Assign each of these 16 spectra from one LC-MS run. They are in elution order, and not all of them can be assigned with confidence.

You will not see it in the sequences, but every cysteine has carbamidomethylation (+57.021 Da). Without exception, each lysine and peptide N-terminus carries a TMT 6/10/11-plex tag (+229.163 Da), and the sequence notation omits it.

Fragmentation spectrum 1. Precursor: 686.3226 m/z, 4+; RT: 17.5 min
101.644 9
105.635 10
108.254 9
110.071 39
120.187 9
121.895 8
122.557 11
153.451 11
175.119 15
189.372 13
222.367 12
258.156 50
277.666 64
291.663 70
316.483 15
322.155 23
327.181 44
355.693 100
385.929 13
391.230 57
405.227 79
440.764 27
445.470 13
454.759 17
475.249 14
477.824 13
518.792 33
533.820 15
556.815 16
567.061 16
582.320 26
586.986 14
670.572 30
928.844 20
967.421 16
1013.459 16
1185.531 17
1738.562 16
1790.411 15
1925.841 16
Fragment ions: y1 +R = 175.119; y2 +M[Oxidation] = 322.155; y15^2 = 967.421; b3 +QSH = 582.320; b3^2 = 291.663; b4^2 +A = 327.181; b5^2 +G = 355.693; b6^2 +V = 405.227; b7^2 +V = 454.759; b8^2 +Q = 518.792; b11^3 +YSH = 475.249; y2-64 = 258.156; imm H = 110.071
ID: QSHAGVVQYSHNQM[Oxidation]QEHVDM[Oxidation]R, probability 90%
Chemical formula: C110[13C]4H177N36[15N]O38S2
Error: +0.4 ppm
Protein match: VWFA domain-containing protein (COL6A1, A0ABI8AFY4)
Protein's organism: Felis catus

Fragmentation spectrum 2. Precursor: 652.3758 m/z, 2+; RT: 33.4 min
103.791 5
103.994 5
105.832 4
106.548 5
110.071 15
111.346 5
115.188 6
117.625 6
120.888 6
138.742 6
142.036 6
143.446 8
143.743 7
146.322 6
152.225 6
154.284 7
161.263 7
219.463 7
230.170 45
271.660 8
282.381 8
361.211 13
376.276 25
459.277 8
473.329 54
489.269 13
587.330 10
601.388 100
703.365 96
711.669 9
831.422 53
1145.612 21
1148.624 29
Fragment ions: y1 +K = 376.276; y3 +PQ = 601.388; b1 +M = 361.211; b2 +Q = 489.269; b4 +VD = 703.365; intact tag = 230.170
ID: MQVDPQK, probability 30%

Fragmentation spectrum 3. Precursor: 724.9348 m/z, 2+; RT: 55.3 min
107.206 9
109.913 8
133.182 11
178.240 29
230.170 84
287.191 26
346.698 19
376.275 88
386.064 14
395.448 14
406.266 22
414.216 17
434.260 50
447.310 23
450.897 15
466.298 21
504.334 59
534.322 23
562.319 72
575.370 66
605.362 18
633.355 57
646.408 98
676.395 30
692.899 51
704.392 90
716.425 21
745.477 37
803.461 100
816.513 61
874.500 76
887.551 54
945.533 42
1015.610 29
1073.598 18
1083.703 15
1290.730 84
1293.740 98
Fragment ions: y1 +K = 376.275; y2 +Q = 504.334; y3 +A = 575.370; y5 +LQ = 816.513; b3 +FQQ = 633.355; b5 +LQ = 874.500; b6 +A = 945.533; b7 +Q = 1073.598; a3 = 605.362; prec-17^2 = 716.425; intact tag = 230.170
ID: FQQLQAQK, probability 15%; else FQLQQAQK, probability 10%
These differ by one swap of neighbours.

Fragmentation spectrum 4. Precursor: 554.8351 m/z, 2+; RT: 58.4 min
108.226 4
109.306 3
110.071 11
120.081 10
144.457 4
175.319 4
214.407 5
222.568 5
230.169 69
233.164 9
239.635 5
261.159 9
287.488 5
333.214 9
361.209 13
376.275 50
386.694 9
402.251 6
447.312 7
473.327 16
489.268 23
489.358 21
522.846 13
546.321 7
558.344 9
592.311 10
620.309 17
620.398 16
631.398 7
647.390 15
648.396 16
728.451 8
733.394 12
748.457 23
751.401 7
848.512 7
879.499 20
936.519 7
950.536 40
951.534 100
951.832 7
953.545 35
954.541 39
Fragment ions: none
ID: no confident match

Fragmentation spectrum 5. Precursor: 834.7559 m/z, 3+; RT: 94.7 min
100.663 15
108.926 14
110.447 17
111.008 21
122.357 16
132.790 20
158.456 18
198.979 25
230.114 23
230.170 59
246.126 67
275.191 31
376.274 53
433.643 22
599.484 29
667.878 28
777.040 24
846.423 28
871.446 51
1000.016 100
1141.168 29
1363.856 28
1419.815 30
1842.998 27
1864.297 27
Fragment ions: none
ID: none found

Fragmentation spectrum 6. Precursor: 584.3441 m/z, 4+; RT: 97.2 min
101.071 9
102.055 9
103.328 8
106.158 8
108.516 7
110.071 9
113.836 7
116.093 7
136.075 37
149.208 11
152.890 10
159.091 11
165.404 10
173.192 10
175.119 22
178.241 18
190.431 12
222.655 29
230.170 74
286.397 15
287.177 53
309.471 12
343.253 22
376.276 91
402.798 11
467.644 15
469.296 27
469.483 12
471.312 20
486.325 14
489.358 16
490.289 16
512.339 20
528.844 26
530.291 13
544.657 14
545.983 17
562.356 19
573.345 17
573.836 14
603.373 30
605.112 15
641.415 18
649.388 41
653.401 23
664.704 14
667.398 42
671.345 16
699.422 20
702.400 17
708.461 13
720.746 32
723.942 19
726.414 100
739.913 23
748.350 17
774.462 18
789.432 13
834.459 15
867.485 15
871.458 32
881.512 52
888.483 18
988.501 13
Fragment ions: y1 +R = 175.119; y3^2 +LR = 222.655; y4 +E = 573.345; y4^2 = 287.177; y7 +TVD = 888.483; y11^3 = 545.983; y15^3 = 664.704; b1 +I = 343.253; b5 = 699.422; b6^2 +K = 528.844; b8^2 +NY = 667.398; b9^2 +I = 723.942; b10^2 +T = 774.462; b12^2 +VD = 881.512; b15^3 +ELR = 720.746; y5-17 = 671.345; y7-17 = 871.458; imm E = 102.055; imm Y = 136.075; intact tag = 230.170
ID: ILAGDKNYITVDELRR, probability 99%
Chemical formula: C98[13C]8H178N26[15N]2O30
Error: +0.0 ppm
Protein match: Actinin alpha 1 (ACTN1, A0ABI8ADT8)
Protein's organism: Felis catus

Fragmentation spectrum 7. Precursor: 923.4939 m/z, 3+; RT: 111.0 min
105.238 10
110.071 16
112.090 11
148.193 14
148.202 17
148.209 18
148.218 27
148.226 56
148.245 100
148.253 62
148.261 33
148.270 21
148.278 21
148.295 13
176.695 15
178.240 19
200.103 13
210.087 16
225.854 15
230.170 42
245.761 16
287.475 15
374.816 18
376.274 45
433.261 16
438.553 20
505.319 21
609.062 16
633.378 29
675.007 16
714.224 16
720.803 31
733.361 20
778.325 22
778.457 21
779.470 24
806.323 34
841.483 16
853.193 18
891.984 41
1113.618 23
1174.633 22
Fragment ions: none
ID: no peptide assigned

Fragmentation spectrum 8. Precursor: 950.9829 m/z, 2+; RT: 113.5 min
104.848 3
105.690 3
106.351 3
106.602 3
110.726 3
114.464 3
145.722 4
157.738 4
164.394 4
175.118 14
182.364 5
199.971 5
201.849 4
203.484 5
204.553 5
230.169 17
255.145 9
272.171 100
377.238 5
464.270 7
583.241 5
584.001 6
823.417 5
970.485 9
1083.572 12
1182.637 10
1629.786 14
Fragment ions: y1 +R = 175.118; y2 +P = 272.171; b1 +F = 377.238; b2 +S = 464.270; b7 = 970.485; b8 +L = 1083.572; b9 +V = 1182.637; b14 = 1629.786; y2-17 = 255.145; intact tag = 230.169
ID: FSFSGNTLVSSSADPR, probability 90%
Chemical formula: C80[13C]4H130N21[15N]O28
Error: -0.9 ppm
Protein match: Glucosidase II alpha subunit (GANAB, A0ABI8ARR4)
Protein's organism: Felis catus

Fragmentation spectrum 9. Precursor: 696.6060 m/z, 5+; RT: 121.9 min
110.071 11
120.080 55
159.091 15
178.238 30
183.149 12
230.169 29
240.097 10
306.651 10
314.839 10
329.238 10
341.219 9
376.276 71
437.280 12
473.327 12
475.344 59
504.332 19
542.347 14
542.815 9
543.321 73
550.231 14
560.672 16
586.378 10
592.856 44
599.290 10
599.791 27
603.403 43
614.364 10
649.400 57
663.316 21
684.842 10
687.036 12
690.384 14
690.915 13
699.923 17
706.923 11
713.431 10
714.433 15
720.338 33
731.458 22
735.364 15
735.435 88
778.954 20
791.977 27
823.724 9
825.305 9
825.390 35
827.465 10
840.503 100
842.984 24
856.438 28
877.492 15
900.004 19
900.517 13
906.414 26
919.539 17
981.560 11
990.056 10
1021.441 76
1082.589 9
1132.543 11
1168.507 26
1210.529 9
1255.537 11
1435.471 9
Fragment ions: none
ID: no peptide assigned

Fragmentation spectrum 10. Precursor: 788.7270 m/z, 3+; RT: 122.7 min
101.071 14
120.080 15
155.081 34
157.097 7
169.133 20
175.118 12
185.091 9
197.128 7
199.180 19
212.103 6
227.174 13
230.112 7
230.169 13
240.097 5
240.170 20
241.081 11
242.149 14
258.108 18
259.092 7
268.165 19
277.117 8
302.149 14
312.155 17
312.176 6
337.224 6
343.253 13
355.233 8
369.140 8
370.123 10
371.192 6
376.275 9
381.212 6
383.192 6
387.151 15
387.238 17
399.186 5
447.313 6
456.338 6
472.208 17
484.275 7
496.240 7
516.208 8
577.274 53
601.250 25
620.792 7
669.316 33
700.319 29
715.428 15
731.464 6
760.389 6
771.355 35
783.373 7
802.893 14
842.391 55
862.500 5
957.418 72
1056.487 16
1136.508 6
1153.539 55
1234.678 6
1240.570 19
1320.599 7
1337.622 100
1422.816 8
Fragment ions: none
ID: none found

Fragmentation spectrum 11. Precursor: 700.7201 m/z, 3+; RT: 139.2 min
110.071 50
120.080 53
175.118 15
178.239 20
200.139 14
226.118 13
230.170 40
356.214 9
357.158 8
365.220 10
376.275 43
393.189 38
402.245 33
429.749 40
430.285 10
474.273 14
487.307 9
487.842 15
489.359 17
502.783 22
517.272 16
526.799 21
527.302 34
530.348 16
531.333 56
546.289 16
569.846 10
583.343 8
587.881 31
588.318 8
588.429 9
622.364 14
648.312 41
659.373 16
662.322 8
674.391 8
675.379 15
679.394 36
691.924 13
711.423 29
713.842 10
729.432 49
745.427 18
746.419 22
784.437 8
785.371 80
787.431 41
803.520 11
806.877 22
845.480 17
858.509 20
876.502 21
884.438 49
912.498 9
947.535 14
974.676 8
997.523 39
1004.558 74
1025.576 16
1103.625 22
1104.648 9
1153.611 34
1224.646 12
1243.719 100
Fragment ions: y1 +R = 175.118; y3 +NL = 402.245; y4 +D = 517.272; y5 +M = 648.312; y6 +H = 785.371; y6^2 = 393.189; y7 +V = 884.438; y8 +L = 997.523; y10 +GV = 1153.611; y11 +A = 1224.646; b2 +SL = 430.285; b3 +T = 531.333; b5 +PT = 729.432; b6 +F = 876.502; b7 +A = 947.535; b8 +G = 1004.558; b9 +V = 1103.625; b5-18 = 711.423; imm H = 110.071; imm F = 120.080; intact tag = 230.170
ID: SLTPTFAGVLVHMDNLR, probability 99%
Chemical formula: C91[13C]4H155N24[15N]O26S
Error: -0.7 ppm
Protein match: Hexose-6-phosphate dehydrogenase/glucose 1-dehydrogenase (H6PD, A0ABI8AH70)
Protein's organism: Felis catus

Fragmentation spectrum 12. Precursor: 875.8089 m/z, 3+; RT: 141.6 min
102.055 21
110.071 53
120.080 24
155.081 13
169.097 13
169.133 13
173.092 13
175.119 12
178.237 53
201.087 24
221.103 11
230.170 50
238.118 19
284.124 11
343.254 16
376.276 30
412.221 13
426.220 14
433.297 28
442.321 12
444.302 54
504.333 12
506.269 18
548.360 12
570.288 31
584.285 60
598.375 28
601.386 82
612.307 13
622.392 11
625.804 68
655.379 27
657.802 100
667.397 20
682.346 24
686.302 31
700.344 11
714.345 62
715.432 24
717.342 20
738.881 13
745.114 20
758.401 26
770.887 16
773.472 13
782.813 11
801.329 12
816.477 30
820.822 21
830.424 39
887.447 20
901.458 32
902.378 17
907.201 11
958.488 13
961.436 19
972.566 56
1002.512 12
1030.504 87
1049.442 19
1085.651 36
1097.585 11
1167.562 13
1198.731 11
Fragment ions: none
ID: no reliable match

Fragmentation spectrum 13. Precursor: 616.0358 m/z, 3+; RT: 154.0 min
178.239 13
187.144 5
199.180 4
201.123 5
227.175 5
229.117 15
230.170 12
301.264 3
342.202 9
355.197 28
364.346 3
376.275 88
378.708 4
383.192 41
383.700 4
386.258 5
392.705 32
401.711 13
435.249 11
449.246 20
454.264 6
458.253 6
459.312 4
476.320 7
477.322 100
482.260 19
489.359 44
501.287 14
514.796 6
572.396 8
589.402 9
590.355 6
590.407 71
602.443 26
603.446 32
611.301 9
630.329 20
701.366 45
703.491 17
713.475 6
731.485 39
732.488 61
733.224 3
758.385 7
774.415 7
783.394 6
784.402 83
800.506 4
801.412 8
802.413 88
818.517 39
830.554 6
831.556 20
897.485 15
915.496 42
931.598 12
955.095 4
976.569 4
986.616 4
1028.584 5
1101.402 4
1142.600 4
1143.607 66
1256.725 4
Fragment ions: y1 +K = 376.275; y2 +T = 477.322; y3 +L = 590.407; y4 +I = 703.491; y5 +D = 818.517; y6 +I = 931.598; b2 +GV = 386.258; b3 +D = 501.287; b4 +E = 630.329; b5 +A = 701.366; b6 +T = 802.413; b7 +I = 915.496; b8 +I = 1028.584; b9 +D = 1143.607; y2-18 = 459.312; y3-18 = 572.396; y5-18 = 800.506; b6-18 = 784.402; b7-18 = 897.485; a6 = 774.415; internal-II-28 = 199.180; internal-ID-28 = 201.123; internal-II = 227.175; internal-ID = 229.117; internal-IID = 342.202; intact tag = 230.170
ID: GVDEATIIDILTK, probability 99%
Chemical formula: C77[13C]8H146N16[15N]2O26
Error: -0.5 ppm

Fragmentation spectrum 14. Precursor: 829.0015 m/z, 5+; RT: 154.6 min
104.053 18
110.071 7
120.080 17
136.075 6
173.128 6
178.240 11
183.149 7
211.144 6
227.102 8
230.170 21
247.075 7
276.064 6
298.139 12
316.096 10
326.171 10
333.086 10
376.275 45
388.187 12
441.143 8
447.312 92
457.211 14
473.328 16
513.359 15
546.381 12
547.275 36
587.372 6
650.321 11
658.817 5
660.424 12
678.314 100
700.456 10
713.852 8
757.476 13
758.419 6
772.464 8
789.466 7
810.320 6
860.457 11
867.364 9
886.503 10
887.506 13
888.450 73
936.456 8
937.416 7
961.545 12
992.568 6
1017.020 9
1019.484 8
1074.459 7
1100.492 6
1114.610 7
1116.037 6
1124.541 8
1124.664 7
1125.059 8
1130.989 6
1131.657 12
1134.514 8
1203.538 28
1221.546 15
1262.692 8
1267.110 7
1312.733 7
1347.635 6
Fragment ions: none
ID: unknown

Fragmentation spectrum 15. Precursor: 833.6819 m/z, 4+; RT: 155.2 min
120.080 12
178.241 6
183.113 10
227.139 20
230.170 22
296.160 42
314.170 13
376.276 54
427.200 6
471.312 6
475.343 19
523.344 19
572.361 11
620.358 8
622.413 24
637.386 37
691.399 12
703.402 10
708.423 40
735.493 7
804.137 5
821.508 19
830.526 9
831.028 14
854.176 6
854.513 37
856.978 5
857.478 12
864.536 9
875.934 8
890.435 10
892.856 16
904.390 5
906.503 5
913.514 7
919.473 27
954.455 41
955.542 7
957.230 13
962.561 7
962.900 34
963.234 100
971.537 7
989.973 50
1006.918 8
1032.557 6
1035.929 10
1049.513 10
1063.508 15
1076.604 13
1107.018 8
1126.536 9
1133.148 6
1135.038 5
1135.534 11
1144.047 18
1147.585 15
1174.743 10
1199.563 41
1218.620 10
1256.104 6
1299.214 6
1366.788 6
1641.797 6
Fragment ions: y1 +K = 376.276; y2 +F = 523.344; y3 +N = 637.386; y4 +A = 708.423; y5 +L = 821.508; b3 +AGL = 471.312; b4 +T = 572.361; b5 +M = 703.402; b7 +TD = 919.473; b8 +I = 1032.557; b9 +D = 1147.585; b10 +A = 1218.620; b13 +FEF = 1641.797; b15^2 +HE = 954.455; b16^2 +A = 989.973; b17^2 +F = 1063.508; b18^2 +S = 1107.018; b19^2 +G = 1135.534; b20^2 +Q = 1199.563; b21^2 +I = 1256.104; y3-17 = 620.358; y4-17 = 691.399; b19-18^2 = 1126.536; imm F = 120.080; intact tag = 230.170
ID: AGLTMTDIDAFEFHEAFSGQILANFK, probability 99%
Chemical formula: C147[13C]8H233N33[15N]2O44S
Error: -0.5 ppm
Protein match: Trifunctional enzyme subunit beta, mitochondrial (HADHB, A0ABI7XL76)
Protein's organism: Felis catus

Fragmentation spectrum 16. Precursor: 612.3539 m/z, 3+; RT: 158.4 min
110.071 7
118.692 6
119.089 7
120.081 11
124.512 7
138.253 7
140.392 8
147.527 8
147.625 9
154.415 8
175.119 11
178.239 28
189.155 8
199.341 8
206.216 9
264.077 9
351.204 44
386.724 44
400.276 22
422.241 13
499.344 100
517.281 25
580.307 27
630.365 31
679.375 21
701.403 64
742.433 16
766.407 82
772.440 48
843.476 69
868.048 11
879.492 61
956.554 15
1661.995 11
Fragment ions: y1 +R = 175.119; y4 +YLE = 580.307; y5 +V = 679.375; y6 +S = 766.407; y7 +L = 879.492; b3 +SAE = 517.281; b4 +L = 630.365; b5 +A = 701.403; b6 +A = 772.440; b7 +A = 843.476; b8 +L = 956.554
ID: SAELAAALLSVYLER, probability 99%
Chemical formula: C80[13C]4H140N19[15N]O25
Error: -0.2 ppm
Protein match: Extended synaptotagmin 1 (ESYT1, A0ABI7ZPZ3)
Protein's organism: Felis catus

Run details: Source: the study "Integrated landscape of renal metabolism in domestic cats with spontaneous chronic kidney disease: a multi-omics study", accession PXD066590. Organism(s): Felis catus. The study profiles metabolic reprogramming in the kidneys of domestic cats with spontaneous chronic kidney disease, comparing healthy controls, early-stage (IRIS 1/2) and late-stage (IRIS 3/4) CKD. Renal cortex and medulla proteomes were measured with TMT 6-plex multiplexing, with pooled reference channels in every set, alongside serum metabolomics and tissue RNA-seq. Experimental condition: material: kidney medulla. Peptides were generated by digestion with trypsin. Source instrument: Orbitrap Fusion Lumos.